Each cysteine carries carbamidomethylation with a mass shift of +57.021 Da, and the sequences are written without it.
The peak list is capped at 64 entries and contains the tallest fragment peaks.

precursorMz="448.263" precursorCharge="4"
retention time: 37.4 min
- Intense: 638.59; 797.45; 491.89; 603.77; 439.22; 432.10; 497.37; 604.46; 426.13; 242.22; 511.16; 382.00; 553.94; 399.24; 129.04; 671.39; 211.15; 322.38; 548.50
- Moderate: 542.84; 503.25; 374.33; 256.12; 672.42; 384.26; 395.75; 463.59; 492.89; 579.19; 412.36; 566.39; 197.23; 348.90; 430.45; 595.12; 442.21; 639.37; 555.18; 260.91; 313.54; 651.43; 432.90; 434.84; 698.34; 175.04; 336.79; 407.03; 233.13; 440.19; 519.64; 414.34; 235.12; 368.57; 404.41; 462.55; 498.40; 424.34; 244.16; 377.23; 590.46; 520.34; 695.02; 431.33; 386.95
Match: IKAALPTLTQLHEAGAR
Estimated probability: 0.99
Not ruled out: nothing close
PTMs: none | Monoisotopic mass: 1789.0210 Da | Share of listed intensity explained: 25% | Bonds covered: 9 of 16 | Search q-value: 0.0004 | Organism: Cutibacterium granulosum | Observed mass: 1789.023 Da
Ion assignments:
y1: 175.04
b2: 242.22
y4: 374.33
y7++: 377.23
b4: 384.26
y12+++: 432.10
y9++: 491.89
b5: 497.37
b5 M+1: 498.40
y5: 503.25
y10++: 548.50
a6: 566.39
y13-H2O++: 695.02

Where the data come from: This one is from Cutibacterium granulosum DSM 20700. The protease here was trypsin. Acquired on Orbitrap Fusion Lumos with CID. Fragment tolerance: 0.5 m/z.